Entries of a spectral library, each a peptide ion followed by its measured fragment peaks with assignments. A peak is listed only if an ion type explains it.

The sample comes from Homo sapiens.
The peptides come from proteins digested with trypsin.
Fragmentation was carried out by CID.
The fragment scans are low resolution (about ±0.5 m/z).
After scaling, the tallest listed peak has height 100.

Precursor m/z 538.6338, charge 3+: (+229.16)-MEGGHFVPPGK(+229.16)
[265.7, 9.7] (y3++)
[314.4, 100.0] (y4++)
[363.8, 2.4] (y5++)
[371.3, 4.6] (b5++)
[376.3, 3.6] (y1+)
[433.4, 6.1] (y2+)
[444.9, 33.4] (b6++)
[494.4, 90.1] (b7++)
[530.3, 11.8] (y3+)
[531.4, 4.4] (y3+ isotope)
[627.4, 43.7] (y4+)
[628.5, 6.8] (y4+ isotope)
[888.4, 1.4] (b6+)
[987.5, 31.0] (b7+)
[988.5, 9.4] (b7+ isotope)
Conf.: 99%

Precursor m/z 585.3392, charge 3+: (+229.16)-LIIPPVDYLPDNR
[289.2, 4.3] (y2+)
[333.9, 11.8] (b4++)
[432.0, 8.5] (b6++)
[456.3, 2.4] (b2+)
[489.7, 25.1] (b7++)
[501.2, 100.0] (y4+)
[502.3, 26.3] (y4+ isotope)
[569.4, 43.4] (b3+)
[593.2, 5.1] (y10++)
[614.1, 14.4] (y5+)
[627.8, 75.3] (b9++)
[777.3, 6.1] (y6+)
[862.5, 3.7] (b6+)
[892.4, 9.6] (y7+)
[893.4, 6.0] (y7+ isotope)
[977.5, 13.9] (b7+)
[1140.6, 2.3] (b8+)
Conf.: 99%